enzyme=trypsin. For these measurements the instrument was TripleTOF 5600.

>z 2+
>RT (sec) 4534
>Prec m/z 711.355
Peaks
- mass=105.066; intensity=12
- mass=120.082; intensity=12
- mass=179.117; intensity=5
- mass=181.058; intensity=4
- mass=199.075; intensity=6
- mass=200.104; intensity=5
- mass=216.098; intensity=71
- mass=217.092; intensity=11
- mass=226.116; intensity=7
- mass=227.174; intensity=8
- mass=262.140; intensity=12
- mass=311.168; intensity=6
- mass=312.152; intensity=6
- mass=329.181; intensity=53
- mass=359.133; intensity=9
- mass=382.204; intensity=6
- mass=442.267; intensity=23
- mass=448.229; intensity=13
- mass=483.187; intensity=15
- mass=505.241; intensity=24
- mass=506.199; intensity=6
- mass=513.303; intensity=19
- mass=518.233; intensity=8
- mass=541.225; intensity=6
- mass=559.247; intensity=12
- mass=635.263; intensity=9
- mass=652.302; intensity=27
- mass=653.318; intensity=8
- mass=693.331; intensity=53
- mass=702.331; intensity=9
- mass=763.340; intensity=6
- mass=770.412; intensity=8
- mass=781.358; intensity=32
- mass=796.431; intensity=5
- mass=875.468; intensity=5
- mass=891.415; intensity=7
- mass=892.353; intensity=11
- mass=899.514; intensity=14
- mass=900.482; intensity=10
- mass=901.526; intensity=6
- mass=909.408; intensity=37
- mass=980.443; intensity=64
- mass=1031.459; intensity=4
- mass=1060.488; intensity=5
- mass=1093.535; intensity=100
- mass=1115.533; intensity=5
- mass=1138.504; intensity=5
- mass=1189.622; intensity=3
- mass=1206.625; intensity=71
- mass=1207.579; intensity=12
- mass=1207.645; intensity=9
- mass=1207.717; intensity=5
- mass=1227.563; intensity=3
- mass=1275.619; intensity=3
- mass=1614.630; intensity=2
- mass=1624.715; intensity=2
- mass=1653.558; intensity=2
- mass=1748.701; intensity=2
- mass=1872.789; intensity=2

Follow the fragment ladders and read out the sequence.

Precursor: m/z 711.355; charge: 2+; neutral mass: 1420.695 Da.

Reading from the C-terminal end, the y series starts at water plus a proton (19.018):
y2 262.140: +243.122 = possibly D + K, or R + S (order not shown)
y4 505.241: +243.101 = possibly D + Q, or E + N, or G + W (order not shown)
y5 652.302: +147.061 = F
y6 781.358: +129.056 = E
y7 909.408: +128.050 = Q
y8 980.443: +71.035 = A
y9 1093.535: +113.092 = L/I
y10 1206.625: +113.090 = L/I
Going from the last y ion to the whole peptide (MH+): 215.08 = possibly N + T, or Q + S (order not shown)

b ions, from the N-terminus, starting at a proton (1.007):
b2 216.098: +215.091 = possibly N + T, or Q + S (order not shown)
b3 329.181: +113.083 = L/I
b4 442.267: +113.086 = L/I
b5 513.303: +71.036 = A
b7 770.412: +257.109 = possibly A + W, or E + Q (order not shown)
b? 1275.619: +505.207 = a stretch that the mass alone does not identify
The whole peptide (MH+ - H2O) lies 128.07 above the last b ion, matching K

From b 1275.619, y 262.140 and the neutral mass: 115.05 = D

What the steps support is [215.091]LLAQEF[243.101]DK; they leave the rest open. Mass does not tell L from I, so L stands for either.

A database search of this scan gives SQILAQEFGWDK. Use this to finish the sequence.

215.091: SQ, 215.091 by calculation
243.101: GW, 243.101 by calculation
Total: 1420.699 Da calculated, 1420.695 Da from the precursor.

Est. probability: 0.99
Identified fragments: 120.082 = imm(F) | 199.075 = b2-NH3 | 200.104 = AQ internal | 216.098 = b2 | 227.174 = IL internal | 262.140 = y2 | 311.168 = b3-H2O | 312.152 = b3-NH3 | 329.181 = b3 | 359.133 = GWD internal | 442.267 = b4 | 505.241 = y4 | 513.303 = b5 | 652.302 = y5 | 763.340 = y6-H2O | 770.412 = b7 | 781.358 = y6 | 891.415 = y7-H2O | 909.408 = y7 | 980.443 = y8 | 1093.535 = y9 | 1206.625 = y10 | 1275.619 = b11